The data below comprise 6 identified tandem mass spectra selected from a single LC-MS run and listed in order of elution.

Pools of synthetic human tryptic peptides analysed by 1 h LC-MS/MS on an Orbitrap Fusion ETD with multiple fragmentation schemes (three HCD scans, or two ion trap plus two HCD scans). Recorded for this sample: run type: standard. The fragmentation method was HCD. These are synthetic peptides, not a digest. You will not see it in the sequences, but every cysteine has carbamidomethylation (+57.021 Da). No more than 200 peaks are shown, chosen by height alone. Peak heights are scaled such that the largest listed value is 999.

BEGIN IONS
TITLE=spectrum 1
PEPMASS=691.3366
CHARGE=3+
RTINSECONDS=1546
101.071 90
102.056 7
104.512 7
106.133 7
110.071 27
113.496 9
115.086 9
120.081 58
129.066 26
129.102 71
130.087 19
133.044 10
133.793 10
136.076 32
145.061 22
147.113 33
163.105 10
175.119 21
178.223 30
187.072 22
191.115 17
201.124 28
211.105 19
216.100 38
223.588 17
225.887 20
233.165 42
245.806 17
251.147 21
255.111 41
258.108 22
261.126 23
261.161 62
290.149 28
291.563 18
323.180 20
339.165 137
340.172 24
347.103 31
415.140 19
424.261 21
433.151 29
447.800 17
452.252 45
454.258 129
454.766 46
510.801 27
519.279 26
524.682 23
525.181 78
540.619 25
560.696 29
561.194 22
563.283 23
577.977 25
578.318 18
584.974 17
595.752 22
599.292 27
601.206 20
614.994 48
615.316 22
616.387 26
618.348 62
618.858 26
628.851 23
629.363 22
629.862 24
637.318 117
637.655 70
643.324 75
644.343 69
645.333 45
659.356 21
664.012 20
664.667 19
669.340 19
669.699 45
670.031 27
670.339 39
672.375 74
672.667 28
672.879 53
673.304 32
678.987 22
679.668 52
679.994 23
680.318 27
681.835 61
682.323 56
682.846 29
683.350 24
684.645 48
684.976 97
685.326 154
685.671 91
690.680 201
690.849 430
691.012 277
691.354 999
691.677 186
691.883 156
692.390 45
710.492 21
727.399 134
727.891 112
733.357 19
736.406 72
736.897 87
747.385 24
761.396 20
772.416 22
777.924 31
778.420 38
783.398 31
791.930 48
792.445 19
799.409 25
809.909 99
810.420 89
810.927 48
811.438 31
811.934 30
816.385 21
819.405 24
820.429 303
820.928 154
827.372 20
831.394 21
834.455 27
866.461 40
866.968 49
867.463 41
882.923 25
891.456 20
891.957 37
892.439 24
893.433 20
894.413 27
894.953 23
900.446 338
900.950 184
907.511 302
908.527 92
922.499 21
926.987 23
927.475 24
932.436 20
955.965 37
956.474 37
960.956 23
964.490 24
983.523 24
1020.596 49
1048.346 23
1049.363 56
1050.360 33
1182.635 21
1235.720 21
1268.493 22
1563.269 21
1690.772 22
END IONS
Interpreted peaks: y1 +K (147.113), y5 (616.387), y8 +PGH (907.511), y8++ (454.258), y9 +I (1020.596), y9++ (510.801), y11++ +SQ (618.348), y13++ +AF (727.399), y14++ +E (791.930), y15++ +G (820.429), y16++ +C (900.446), y17+++ +Q (643.324), b2 +GS (145.061), b4 +QC (433.151), y1-H2O (129.102), y1-NH3 (130.087), y6-NH3 (736.406), y14-NH3++ (783.398), y17-NH3++ (955.965), b3-H2O (255.111), b4-H2O (415.140), b6-H2O (601.206), p-H2O+++ (685.326), p-NH3+++ (685.671), int. GEA (258.108), int. CGE (347.103), imm Q (101.071), imm E (102.056), imm H (110.071), imm F (120.081), imm C(cam) (133.044), y15++ iso1 (820.928), y16++ iso1 (900.950), y17-NH3++ iso1 (956.474)
Peptide candidates: {"GSQCGEAFSQIPGHNLNKK": 0.99}
Share of listed intensity explained: 30% | Observed mass: 2070.988 Da | Stretches of unproven order: G1-S2, A7-F8, S9-Q10, P12-H14, N15-K18

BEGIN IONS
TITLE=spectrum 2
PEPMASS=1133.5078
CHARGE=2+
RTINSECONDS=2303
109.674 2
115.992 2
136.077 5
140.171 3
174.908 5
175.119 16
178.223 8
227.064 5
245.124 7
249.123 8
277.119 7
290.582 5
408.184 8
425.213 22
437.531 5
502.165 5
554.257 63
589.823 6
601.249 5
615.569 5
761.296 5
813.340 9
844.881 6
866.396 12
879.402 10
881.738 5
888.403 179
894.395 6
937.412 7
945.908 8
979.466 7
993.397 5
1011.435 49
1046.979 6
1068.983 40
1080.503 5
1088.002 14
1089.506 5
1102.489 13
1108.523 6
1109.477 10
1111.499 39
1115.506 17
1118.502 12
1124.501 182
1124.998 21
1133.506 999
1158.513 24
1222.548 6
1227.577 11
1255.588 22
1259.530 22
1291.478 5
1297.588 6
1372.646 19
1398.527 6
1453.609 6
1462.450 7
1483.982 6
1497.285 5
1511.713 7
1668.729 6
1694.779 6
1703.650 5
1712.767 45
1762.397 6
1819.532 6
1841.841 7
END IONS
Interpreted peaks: y1 +R (175.119), y3 +YS (425.213), y4 +E (554.257), y7 +SGD (813.340), y9 +PT (1011.435), y10 +F (1158.513), y11 +T (1259.530), y12 +L (1372.646), y14++ +CR (844.881), y15++ +S (888.403), y16++ +D (945.908), y18++ +FV (1068.983), b2 +EF (277.119), b7 (894.395), b9 +LT (1108.523), b10 +F (1255.588), b15 (1712.767), y2-NH3 (245.124), y3-NH3 (408.184), y13-NH3 (1511.713), y15-H2O++ (879.402), y16-NH3++ (937.412), b15-H2O (1694.779), a2 (249.123), a10 (1227.577), p-H2O++ (1124.501), p++ (1133.506), imm Y (136.077), p-H2O++ iso1 (1124.998)
Peptide candidates: {"EFVDSCRLTFPTSGDEYSR": 0.99}
Share of listed intensity explained: 86% | Observed mass: 2265.001 Da | Stretches of unproven order: C6-R7, P11-T12, S13-D15, Y17-S18

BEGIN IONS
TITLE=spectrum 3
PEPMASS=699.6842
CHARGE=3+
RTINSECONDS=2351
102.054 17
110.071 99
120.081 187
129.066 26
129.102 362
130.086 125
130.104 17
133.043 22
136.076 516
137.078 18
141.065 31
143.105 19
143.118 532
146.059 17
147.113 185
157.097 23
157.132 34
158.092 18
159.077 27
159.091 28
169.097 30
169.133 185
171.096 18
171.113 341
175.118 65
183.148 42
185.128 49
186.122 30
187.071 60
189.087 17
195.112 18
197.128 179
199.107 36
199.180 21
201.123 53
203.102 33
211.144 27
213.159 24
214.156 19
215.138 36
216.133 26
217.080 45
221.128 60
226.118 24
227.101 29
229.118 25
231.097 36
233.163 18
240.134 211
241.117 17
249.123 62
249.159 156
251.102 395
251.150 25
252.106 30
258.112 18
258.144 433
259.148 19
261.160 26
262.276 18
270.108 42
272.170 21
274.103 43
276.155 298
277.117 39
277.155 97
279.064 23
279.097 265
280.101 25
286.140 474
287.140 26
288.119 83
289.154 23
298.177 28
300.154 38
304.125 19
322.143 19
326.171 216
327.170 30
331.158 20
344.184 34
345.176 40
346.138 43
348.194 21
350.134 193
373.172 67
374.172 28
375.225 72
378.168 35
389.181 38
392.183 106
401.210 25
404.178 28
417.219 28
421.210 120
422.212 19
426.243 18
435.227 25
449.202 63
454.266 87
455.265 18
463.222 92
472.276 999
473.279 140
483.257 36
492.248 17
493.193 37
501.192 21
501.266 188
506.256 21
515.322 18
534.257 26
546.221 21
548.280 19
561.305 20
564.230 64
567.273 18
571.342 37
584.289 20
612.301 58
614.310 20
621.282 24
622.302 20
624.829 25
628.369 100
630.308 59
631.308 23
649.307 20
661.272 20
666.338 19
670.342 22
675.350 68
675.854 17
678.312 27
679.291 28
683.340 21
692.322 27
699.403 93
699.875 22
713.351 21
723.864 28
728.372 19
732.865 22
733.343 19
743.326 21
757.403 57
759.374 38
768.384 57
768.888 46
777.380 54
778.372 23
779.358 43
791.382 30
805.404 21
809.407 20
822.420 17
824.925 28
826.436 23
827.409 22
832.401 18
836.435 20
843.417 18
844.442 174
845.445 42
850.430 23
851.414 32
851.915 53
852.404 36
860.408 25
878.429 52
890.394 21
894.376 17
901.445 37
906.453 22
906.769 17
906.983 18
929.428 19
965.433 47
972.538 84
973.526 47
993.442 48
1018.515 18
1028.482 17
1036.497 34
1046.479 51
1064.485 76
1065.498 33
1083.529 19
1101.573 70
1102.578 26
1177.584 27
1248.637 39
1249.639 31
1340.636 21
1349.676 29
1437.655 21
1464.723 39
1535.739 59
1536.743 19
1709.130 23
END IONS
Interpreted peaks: y1 +K (147.113), y2 +E (276.155), y3 +V (375.225), y4 +P (472.276), y5 +V (571.342), y6 +G (628.369), y7 +E (757.403), y8 +S (844.442), y9 +K (972.538), y10 +E (1101.573), y11 +F (1248.637), y11++ (624.829), y12 +T (1349.676), y12++ (675.350), y13 +D (1464.723), y13++ (732.865), y14 +A (1535.739), y14++ (768.384), y15++ +I (824.925), y16++ +Y (906.453), b2 +VA (171.113), b3 +D (286.140), b4 +Y (449.202), b12 (1340.636), y1-H2O (129.102), y1-NH3 (130.086), y4-H2O (454.266), y8-H2O (826.436), y8-NH3 (827.409), y12-H2O++ (666.338), y13-H2O++ (723.864), y14-H2O++ (759.374), a2 (143.118), a3 (258.144), a4 (421.210), int. GV (157.097), int. IA-CO (157.132), int. AD-CO (159.077), int. VP-CO (169.133), int. IA (185.128), int. AD (187.071), int. DT-CO (189.087), int. VP (197.128), int. VE-CO (201.123), int. KS (216.133), int. DT (217.080), int. TF-CO (221.128), int. VE (229.118), int. TF (249.123), int. YI-CO (249.159), int. DY-CO (251.102), int. ADT-H2O (270.108), int. SEG (274.103), int. FE (277.117), int. YI (277.155), int. DY (279.097), int. ADT (288.119), int. IAD (300.154), int. PVE (326.171), int. EKS (345.176), int. YIA (348.194), int. ADY (350.134), int. SEGV (373.172), int. TFE (378.168), int. DYI (392.183), int. ADYI (463.222), int. FEKS (492.248), int. DTFE (493.193), imm E (102.054), imm F (120.081), imm Y (136.076), y1-H2O iso1 (130.104), imm Y iso1 (137.078), int. DY-CO iso1 (252.106), a3 iso1 (259.148), int. DY iso1 (280.101), b3 iso1 (287.140), int. SEGV iso1 (374.172), a4 iso1 (422.212), y4 iso1 (473.279), y12++ iso1 (675.854), y14++ iso1 (768.888), y8 iso1 (845.445), y10 iso1 (1102.578), y11 iso1 (1249.639), y14 iso1 (1536.743)
Peptide candidates: {"VADYIADTFEKSEGVPVEK": 0.99}
Share of listed intensity explained: 72% | Observed mass: 2096.031 Da | Stretches of unproven order: V1-A2

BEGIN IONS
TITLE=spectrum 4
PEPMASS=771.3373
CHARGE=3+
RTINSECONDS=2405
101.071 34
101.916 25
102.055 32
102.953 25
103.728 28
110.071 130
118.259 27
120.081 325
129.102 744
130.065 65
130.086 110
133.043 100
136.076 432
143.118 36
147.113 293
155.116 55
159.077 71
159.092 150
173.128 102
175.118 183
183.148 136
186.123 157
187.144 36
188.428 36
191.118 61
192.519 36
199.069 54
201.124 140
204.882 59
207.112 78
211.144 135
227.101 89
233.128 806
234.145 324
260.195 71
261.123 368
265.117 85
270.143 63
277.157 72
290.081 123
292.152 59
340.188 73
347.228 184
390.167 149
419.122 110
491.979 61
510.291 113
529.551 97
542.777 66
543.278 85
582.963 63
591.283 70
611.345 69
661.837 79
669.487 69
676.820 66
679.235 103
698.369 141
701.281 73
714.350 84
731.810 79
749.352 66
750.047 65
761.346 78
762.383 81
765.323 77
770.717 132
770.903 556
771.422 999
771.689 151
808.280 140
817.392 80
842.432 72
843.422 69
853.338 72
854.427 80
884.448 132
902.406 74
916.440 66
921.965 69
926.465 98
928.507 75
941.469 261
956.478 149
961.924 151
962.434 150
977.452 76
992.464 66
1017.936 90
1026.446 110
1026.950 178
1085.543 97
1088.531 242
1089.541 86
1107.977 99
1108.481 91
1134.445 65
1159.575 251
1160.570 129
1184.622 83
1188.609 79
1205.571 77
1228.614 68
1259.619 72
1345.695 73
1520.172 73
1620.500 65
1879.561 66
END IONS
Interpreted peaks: y1 +K (147.113), y2 +S (234.145), y3 +L (347.228), y4 +Y (510.291), y5 +T (611.345), y6 +S (698.369), y7 +W (884.448), y8 +G (941.469), y9 +F (1088.531), y10 +A (1159.575), y14++ (817.392), y16++ +CE (961.924), y17++ +E (1026.446), y18++ +Y (1107.977), b2 +PY (261.123), b3 +E (390.167), b5 +CE (679.235), b6 +E (808.280), y1-H2O (129.102), y1-NH3 (130.086), y17-NH3++ (1017.936), a2 (233.128), p-H2O+++ (765.323), int. LS-CO (173.128), int. GK (186.123), int. LS (201.124), int. TY (265.117), int. YL (277.157), int. EC (290.081), int. ECE (419.122), imm E (102.055), imm F (120.081), imm C(cam) (133.043), imm Y (136.076), imm W (159.092), y17++ iso1 (1026.950), y9 iso1 (1089.541), y18++ iso1 (1108.481), y10 iso1 (1160.570)
Peptide candidates: {"PYECEECGKAFGWSTYLSK": 0.99}
Share of listed intensity explained: 53% | Observed mass: 2310.990 Da | Stretches of unproven order: C4-E5, C7-K9

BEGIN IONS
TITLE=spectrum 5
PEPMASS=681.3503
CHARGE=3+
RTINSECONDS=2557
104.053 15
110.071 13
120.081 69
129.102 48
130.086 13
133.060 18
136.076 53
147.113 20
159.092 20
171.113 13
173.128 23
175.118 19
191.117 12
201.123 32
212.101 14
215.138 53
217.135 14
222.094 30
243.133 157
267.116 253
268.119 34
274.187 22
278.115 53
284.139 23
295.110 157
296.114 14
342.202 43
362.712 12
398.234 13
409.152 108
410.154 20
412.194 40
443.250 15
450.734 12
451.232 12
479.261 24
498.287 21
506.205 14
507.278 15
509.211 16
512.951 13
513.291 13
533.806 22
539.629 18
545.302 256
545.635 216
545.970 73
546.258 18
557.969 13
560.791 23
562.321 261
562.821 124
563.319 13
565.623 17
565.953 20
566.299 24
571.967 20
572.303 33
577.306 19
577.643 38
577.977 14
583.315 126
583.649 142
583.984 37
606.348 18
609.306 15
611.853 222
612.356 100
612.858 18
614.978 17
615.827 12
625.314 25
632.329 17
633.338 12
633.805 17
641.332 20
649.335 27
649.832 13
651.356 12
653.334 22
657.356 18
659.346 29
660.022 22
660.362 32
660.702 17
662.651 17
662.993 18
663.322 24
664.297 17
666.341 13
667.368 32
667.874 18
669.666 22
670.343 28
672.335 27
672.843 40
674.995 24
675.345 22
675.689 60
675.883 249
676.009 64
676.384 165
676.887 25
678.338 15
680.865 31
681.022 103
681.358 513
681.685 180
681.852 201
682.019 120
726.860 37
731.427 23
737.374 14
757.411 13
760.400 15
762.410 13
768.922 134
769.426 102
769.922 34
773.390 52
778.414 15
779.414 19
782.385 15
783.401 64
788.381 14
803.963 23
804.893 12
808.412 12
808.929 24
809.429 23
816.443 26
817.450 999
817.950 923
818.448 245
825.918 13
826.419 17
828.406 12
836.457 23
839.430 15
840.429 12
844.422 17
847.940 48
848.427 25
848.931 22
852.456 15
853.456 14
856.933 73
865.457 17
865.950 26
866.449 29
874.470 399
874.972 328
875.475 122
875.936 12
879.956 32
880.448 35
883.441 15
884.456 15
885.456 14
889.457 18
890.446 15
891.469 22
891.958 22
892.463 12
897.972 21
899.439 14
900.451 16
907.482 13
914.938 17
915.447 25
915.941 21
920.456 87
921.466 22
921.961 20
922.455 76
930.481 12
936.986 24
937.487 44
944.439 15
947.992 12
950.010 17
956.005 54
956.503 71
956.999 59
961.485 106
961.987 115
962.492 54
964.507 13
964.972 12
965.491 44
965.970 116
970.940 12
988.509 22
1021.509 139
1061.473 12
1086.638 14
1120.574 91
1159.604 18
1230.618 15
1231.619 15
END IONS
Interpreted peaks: y1 +R (175.118), y7++ (362.712), y8++ +A (398.234), y10++ +SL (498.287), y11++ +A (533.806), y12++ +G (562.321), y13++ +V (611.853), y14++ +Q (675.883), y15++ +W (768.922), y16++ +P (817.450), y16+++ (545.302), y17++ +N (874.470), y17+++ (583.315), y18++ +Y (956.005), b2 +MY (295.110), b3 +N (409.152), b4 +P (506.205), y14-NH3++ (667.368), y15-NH3++ (760.400), y16-NH3++ (808.929), y17-H2O++ (865.457), y17-NH3++ (865.950), b16-H2O++ (848.427), a2 (267.116), p-H2O+++ (675.345), int. SL-CO (173.128), int. SL (201.123), int. NP (212.101), int. YN (278.115), int. PW (284.139), int. PWQ (412.194), imm M (104.053), imm Y (136.076), imm W (159.092), a2 iso1 (268.119), b2 iso1 (296.114), b3 iso1 (410.154), y16+++ iso1 (545.635), y16+++ iso2 (545.970), y12++ iso1 (562.821), y12++ iso2 (563.319), y17+++ iso1 (583.649), y17+++ iso2 (583.984), y13++ iso1 (612.356), y13++ iso2 (612.858), y14-NH3++ iso1 (667.874), y14++ iso1 (676.384), y14++ iso2 (676.887), y15++ iso1 (769.426), y15++ iso2 (769.922), y16-NH3++ iso1 (809.429), y16++ iso1 (817.950), y16++ iso2 (818.448), b16-H2O++ iso1 (848.931), y17-NH3++ iso1 (866.449), y17++ iso1 (874.972), y17++ iso2 (875.475), y18++ iso1 (956.503), y18++ iso2 (956.999)
Peptide candidates: {"MYNPWQVGASLAPARAGPR": 0.99}
Share of listed intensity explained: 58% | Observed mass: 2041.029 Da | Stretches of unproven order: S10-L11, P13-P18

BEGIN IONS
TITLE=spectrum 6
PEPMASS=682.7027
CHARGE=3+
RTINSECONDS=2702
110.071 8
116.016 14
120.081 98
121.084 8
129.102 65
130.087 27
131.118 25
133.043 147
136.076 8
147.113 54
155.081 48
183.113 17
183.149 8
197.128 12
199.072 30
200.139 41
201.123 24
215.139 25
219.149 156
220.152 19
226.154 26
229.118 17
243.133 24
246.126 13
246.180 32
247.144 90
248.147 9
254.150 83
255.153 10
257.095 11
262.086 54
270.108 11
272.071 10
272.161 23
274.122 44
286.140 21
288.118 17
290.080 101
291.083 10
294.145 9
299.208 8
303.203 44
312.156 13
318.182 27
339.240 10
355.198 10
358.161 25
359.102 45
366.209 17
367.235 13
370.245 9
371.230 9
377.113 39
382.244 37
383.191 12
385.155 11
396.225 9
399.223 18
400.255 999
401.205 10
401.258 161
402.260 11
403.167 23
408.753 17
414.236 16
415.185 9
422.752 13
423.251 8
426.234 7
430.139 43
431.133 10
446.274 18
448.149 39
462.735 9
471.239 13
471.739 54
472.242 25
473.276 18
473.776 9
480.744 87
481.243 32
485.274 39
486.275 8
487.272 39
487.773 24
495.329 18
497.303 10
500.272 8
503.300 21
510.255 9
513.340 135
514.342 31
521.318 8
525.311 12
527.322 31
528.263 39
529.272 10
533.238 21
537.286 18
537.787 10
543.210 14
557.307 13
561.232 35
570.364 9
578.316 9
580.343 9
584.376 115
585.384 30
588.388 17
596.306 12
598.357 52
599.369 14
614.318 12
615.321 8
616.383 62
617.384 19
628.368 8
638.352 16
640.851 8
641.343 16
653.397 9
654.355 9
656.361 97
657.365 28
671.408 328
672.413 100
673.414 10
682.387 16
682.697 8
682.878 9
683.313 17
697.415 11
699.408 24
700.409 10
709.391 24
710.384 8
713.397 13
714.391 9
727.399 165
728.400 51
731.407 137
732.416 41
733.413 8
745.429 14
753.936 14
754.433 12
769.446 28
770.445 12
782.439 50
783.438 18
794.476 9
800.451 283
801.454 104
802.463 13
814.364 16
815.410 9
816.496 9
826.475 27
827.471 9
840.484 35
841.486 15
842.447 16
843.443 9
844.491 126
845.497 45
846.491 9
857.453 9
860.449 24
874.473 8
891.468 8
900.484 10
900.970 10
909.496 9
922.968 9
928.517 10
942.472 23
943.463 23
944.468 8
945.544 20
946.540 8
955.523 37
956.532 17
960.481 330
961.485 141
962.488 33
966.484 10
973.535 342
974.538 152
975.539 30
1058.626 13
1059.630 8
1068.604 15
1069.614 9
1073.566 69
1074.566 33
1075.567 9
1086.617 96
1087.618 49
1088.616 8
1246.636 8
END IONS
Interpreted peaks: y1 +K (147.113), y2 +V (246.180), y3 +G (303.203), y4 +P (400.255), y5 +L (513.340), y6 +A (584.376), y7 +S (671.408), y8 +E (800.451), y9 +C (960.481), y9++ (480.744), y10 +I (1073.566), y10++ (537.286), y17++ (900.484), b2 +FV (247.144), b3 +A (318.182), b4 +K (446.274), b5 +G (503.300), b6 +I (616.383), b7 +D (731.407), b7++ (366.209), b8 +L (844.491), b8++ (422.752), b9 +E (973.535), b9++ (487.272), b10 +I (1086.617), b17++ (900.970), y1-H2O (129.102), y1-NH3 (130.087), y4-H2O (382.244), y7-H2O (653.397), y8-H2O (782.439), y9-H2O (942.472), y9-NH3 (943.463), y9-H2O++ (471.739), y17-H2O++ (891.468), b7-H2O (713.397), b8-H2O (826.475), b8-NH3++ (414.236), b9-H2O (955.523), b10-H2O (1068.604), b15-NH3++ (815.410), a2 (219.149), a6 (588.388), a8 (816.496), a9 (945.544), a10 (1058.626), int. PG (155.081), int. AK (200.139), int. ID-CO (201.123), int. LE-CO (215.139), int. ID (229.118), int. LE (243.133), int. IC-CO (246.126), int. PGV (254.150), int. CE-CO (262.086), int. ESA-H2O (270.108), int. CE-H2O (272.071), int. SAL (272.161), int. IC (274.122), int. GID (286.140), int. ESA (288.118), int. CE (290.080), int. VAK (299.208), int. DLE (358.161), int. CES-H2O (359.102), int. LPGV (367.235), int. AKGI (370.245), int. CES (377.113), int. EIC-H2O (385.155), int. GIDL (399.223), int. ESAL (401.205), int. EIC (403.167), int. CESA (448.149), imm F (120.081), imm C(cam) (133.043), imm F iso1 (121.084), a2 iso1 (220.152), b2 iso1 (248.147), int. PGV iso1 (255.153), int. CE iso1 (291.083), y4 iso1 (401.258), y4 iso2 (402.260), b8++ iso1 (423.251), y9-H2O++ iso1 (472.242), y9++ iso1 (481.243), b9++ iso1 (487.773), y5 iso1 (514.342), y10++ iso1 (537.787), y6 iso1 (585.384), b6 iso1 (617.384), y7 iso1 (672.413), y7 iso2 (673.414), b7 iso1 (732.416), b7 iso2 (733.413), y8-H2O iso1 (783.438), y8 iso1 (801.454), y8 iso2 (802.463), b8-H2O iso1 (827.471), b8 iso1 (845.497), y9-NH3 iso1 (944.468), a9 iso1 (946.540), b9-H2O iso1 (956.532), y9 iso1 (961.485), y9 iso2 (962.488), b9 iso1 (974.538), b9 iso2 (975.539), a10 iso1 (1059.630), b10-H2O iso1 (1069.614), y10 iso1 (1074.566), y10 iso2 (1075.567), b10 iso1 (1087.618), b10 iso2 (1088.616)
Peptide candidates: {"FVAKGIDLEICESALPGVK": 0.99}
Share of listed intensity explained: 80% | Observed mass: 2045.086 Da | Stretches of unproven order: F1-V2